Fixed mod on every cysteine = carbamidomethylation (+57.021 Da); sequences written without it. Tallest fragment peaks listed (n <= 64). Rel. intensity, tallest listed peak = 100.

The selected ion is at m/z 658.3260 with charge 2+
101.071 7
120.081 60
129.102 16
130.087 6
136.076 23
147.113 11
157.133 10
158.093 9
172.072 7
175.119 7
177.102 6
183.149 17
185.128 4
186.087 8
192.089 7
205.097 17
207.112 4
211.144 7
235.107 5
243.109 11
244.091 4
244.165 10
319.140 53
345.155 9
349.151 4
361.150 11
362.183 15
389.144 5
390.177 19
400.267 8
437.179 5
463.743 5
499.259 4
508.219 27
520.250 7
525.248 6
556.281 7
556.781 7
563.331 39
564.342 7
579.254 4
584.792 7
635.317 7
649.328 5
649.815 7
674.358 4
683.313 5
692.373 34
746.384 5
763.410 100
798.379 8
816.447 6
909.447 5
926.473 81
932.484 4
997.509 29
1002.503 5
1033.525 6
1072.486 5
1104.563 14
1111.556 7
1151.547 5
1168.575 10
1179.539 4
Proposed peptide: FGNAYAEYRPK, near certain, 99%
Molecular formula: C61H86N16O17
Calculated monoisotopic mass: 1314.6357 Da
Precursor error: +1.3 ppm
Bonds covered: 10 of 10
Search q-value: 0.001
Protein match: Putative membrane protein (PBR_2390, D8DUB4)
Location: 485-495
Species: Segatella baroniae
Cleavage: one end was not made by the enzyme
Identified fragments: 120.081 (imm F), 129.102 (y_1-H2O), 130.087 (y_1-NH3), 136.076 (imm Y), 147.113 (y_1), 158.093 (int(NA-CO)), 172.072 (int(GN)), 177.102 (a_2), 186.087 (int(NA)), 205.097 (b_2), 207.112 (int(AY-CO)), 235.107 (int(AY)), 243.109 (int(GNA)), 244.165 (y_2), 319.140 (b_3), 349.151 (int(NAY)), 362.183 (a_4), 390.177 (b_4), 400.267 (y_3), 463.743 (y_7++), 499.259 (y_8++), 520.250 (int(AEYR)), 556.281 (y_9++), 556.781 (y_9++ M+1), 563.331 (y_4), 584.792 (y_10++), 649.815 (parent-NH3++), 674.358 (y_5-H2O), 692.373 (y_5), 746.384 (y_6-NH3), 763.410 (y_6), 909.447 (y_7-NH3), 926.473 (y_7), 997.509 (y_8), 1072.486 (b_9), 1111.556 (y_9), 1168.575 (y_10)

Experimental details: Species sampled: Segatella baroniae B14. Recorded for this sample: strain: B14; material: cells; medium: M2-B. Digestion protease: trypsin. Instrument and fragmentation method: Q Exactive HF, HCD.